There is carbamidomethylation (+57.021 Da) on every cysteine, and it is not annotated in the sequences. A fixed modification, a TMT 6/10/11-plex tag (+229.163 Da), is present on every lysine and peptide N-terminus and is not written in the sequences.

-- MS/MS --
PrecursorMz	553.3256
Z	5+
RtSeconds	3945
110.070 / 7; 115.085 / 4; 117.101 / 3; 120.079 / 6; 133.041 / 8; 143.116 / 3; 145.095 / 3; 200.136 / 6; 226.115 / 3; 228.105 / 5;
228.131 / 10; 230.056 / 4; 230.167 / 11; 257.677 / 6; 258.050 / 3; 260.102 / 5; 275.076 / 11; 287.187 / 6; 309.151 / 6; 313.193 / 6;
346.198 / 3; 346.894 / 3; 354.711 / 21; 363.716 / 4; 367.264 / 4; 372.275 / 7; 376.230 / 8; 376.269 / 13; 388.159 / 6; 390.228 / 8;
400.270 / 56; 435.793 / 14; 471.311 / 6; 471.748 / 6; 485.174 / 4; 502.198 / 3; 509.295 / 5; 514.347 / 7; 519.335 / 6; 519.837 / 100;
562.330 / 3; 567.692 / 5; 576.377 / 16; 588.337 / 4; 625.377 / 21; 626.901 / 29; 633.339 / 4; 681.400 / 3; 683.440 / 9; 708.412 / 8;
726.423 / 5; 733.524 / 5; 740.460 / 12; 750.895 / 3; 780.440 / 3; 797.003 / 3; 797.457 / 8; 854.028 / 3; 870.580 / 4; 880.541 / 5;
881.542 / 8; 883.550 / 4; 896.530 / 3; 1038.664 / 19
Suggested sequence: GLPQTAVCNLNITLPAHKK
Match confidence: near certain, 99%
PTMs: only the fixed ones; Molecular formula: C115[13C]12H215N30[15N]3O32S; Monoisotopic mass: 2761.6245 Da; Precursor mass error: -11.9 ppm; Share of listed intensity explained: 73%; Bonds covered: 17 of 18; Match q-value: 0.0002; Species: Mus musculus; Precursor neutral mass: 2761.592 Da; Order not fixed by the main ion series: P3-Q4
Fragment matches:
- immonium H, 110.070
- immonium C(cam), 133.041
- internal NL-CO, 200.136
- internal PQ, 226.115
- internal NL, 228.131
- whole tag, 230.167
- internal VC, 260.102
- internal CN, 275.076
- b1, 287.187
- y5+++, 346.894
- y2++, 367.264
- a2, 372.275
- y1, 376.269
- internal CNL, 388.159
- b2, 400.270
- y3++, 435.793
- y4++, 471.311
- internal CNLN, 502.198
- y5++, 519.837
- y6++, 576.377
- b4, 625.377
- y7++, 626.901
- y8++, 683.440
- b5-H2O, 708.412
- b5, 726.423
- y2, 733.524
- y9++, 740.460
- b6-NH3, 780.440
- y10++, 797.003
- b6, 797.457
- y11++, 854.028
- y3, 870.580
- b7, 896.530
- y5, 1038.664

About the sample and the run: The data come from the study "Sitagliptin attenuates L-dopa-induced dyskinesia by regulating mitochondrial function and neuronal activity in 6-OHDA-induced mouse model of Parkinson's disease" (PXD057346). Sample from Mus musculus. The sample: run type: fraction series; material: striatum; mixed conditions: vehicle + L-dopa and sitagliptin + L-dopa; fraction: fraction 05. The sample was digested using trypsin. MS instrument: Orbitrap Exploris 240 | fragmentation: HCD.